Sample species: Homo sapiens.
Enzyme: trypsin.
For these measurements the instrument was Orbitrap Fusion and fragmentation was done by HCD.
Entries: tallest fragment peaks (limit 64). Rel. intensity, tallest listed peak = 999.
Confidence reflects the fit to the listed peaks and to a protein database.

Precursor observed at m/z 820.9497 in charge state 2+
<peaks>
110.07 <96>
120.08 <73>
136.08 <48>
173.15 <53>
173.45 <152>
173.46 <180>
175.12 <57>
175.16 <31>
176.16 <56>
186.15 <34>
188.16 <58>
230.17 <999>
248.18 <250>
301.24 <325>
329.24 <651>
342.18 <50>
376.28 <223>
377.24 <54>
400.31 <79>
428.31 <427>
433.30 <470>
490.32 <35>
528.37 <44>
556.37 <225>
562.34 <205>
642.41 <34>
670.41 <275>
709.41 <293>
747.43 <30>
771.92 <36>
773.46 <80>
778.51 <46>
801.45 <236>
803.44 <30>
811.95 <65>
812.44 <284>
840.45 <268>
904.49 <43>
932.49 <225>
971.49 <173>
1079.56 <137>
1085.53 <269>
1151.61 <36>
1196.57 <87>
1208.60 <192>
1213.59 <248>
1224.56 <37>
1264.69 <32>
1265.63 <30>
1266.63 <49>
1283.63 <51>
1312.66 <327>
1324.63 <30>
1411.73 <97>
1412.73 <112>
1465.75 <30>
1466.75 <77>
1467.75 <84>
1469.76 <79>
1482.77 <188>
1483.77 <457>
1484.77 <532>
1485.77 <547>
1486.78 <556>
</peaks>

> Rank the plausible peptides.
(+229.16)-VVQNMMFEGK(+229.16)
Conf.: firm, 99%

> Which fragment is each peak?
120.08 → F immonium
230.17 → tag ion
301.24 → a1
329.24 → b1
342.18 → internal VQN
376.28 → y1
400.31 → a2
428.31 → b2
433.30 → y2
528.37 → a3
556.37 → b3
562.34 → y3
642.41 → a4
670.41 → b4
709.41 → y4
773.46 → a5
801.45 → b5
811.95 → p-H2O 2+
812.44 → p-NH3 2+
840.45 → y5
904.49 → a6
932.49 → b6
971.49 → y6
1079.56 → b7
1085.53 → y7
1196.57 → y8-NH3
1208.60 → b8
1213.59 → y8
1265.63 → b9
1312.66 → y9

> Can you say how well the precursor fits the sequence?
Compared with the calculated m/z (820.9489), the error amounts to +1.0 ppm.

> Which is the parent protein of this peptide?
Cilia- and flagella-associated protein 91 (CFAP91, Q7Z4T9), residues 507 to 516.

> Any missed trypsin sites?
There are none.

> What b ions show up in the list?
b1, b2, b3, b4, b5, b6, b7, b8 and b9.